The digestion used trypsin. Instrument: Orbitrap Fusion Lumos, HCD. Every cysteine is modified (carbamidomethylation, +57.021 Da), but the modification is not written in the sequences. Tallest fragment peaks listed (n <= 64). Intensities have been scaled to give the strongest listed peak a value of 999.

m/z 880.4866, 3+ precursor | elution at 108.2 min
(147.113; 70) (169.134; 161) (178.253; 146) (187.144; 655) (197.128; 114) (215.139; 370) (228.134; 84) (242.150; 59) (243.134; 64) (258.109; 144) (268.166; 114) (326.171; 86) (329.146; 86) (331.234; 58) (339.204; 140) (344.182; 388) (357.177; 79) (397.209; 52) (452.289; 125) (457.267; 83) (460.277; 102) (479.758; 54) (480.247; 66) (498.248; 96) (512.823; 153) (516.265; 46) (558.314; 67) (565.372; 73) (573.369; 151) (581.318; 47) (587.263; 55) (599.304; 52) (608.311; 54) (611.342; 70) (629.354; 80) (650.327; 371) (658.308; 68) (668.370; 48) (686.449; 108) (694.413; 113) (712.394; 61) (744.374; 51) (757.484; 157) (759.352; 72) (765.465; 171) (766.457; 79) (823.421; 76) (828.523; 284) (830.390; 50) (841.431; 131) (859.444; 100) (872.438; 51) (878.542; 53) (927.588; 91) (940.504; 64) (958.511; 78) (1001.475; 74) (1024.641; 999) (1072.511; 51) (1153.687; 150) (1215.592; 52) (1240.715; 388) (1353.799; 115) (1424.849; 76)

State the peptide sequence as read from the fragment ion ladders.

Since the precursor at m/z 880.4866 has charge 3+, its neutral mass is 2638.438 Da.

Reading the y ions from the C-terminus, with water plus a proton (19.018) as the start:
y1 147.113: +128.095 = K
y3 331.234: +184.121 = a gap consistent with A + L/I
y4 460.277: +129.043 = E
y5 573.369: +113.092 = L/I
y6 686.449: +113.080 = L/I
y7 757.484: +71.035 = A
y8 828.523: +71.039 = A
y9 927.588: +99.065 = V
y10 1024.641: +97.053 = P
y11 1153.687: +129.046 = E
y12 1240.715: +87.028 = S
y13 1353.799: +113.084 = L/I
y14 1424.849: +71.050 = A
MH+ minus the last y ion: 1214.60 = an unassigned stretch

b series | from N-terminus | start H+ (1.007):
b2 215.139: +214.132 = a gap consistent with L/I + T
b3 344.182: +129.043 = E
b4 457.267: +113.085 = L/I
b5 558.314: +101.047 = T
b6 629.354: +71.040 = A
b8 859.444: +230.090 = a gap consistent with E + T, or M + V
b9 958.511: +99.067 = V

Between the cleavages of b 958.511 and y 1424.849, by the precursor mass: 257.09 = a gap consistent with C(+57.02) + P, or E + Q

Reading, N- to C-terminus: (214.132 Da)ELTA(230.090 Da)V(257.09 Da)ALSEPVAALLE(184.121 Da)K (unresolved stretches are given as masses). Leu and Ile weigh the same, so both are written L.

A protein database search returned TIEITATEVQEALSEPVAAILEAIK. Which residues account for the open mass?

TI accounts for the 214.132 gap (calc. 214.132).
TE accounts for the 230.090 gap (calc. 230.090).
QE accounts for the 257.09 gap (calc. 257.101).
AI accounts for the 184.121 gap (calc. 184.121).
Total: 2638.432 Da calculated, 2638.438 Da from the precursor.

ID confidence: firm, 99%
Interpreted peaks:
147.113  y1
187.144  a2
197.128  b2-18
215.139  b2
228.134  VQ internal
242.150  VAA internal
243.134  IE internal
258.109  QE internal
268.166  PVA internal
326.171  b3-18
329.146  QEA internal
331.234  y3
339.204  PVAA internal
344.182  b3
357.177  EVQ internal
397.209  EPVA internal
452.289  PVAAI internal
457.267  b4
460.277  y4
512.823  y10^2
558.314  b5
565.372  PVAAIL internal
573.369  y5
611.342  b6-18
629.354  b6
686.449  y6
712.394  b7-18
757.484  y7
828.523  y8
841.431  b8-18
859.444  b8
927.588  y9
940.504  b9-18
958.511  b9
1024.641  y10
1153.687  y11
1240.715  y12
1353.799  y13
1424.849  y14